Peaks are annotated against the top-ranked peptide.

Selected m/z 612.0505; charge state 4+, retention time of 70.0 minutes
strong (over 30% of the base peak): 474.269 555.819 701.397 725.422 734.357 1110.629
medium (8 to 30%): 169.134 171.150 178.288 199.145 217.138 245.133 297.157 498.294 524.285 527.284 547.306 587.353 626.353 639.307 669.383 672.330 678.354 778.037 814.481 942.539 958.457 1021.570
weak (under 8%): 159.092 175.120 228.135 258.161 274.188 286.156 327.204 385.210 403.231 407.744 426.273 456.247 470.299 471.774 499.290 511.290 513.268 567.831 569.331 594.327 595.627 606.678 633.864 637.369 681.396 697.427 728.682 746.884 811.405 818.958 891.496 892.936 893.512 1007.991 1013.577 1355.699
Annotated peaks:
ion	m/z
y1	175.12
y7	891.50
y11	1355.70
y11++	678.35
y12++	746.88
y13++	811.41
y14++	892.94
y14+++	595.63
y15++	958.46
y15+++	639.31
y16++	1007.99
y16+++	672.33
y17+++	734.36
y18+++	778.04
b2	245.13
a2	217.14
imm. W	159.09
Interpretation: IMWVMYEHPETHFEE[Methyl]LALR (40%) / IMWVMYEHPETHFE[Methyl]ELALR (40%) / anything else (20%)
The peaks do not settle the modification site.
Protein: Bifunctional aldehyde-alcohol dehydrogenase AdhE (adhE, P0A9Q8)

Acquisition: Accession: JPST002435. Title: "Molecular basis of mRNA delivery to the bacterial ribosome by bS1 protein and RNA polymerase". The sample was prepared from Escherichia coli. The sample: fraction: peptide SEC fraction 8. Digestion was done with trypsin. How were the spectra acquired? On Orbitrap Fusion Lumos, using HCD.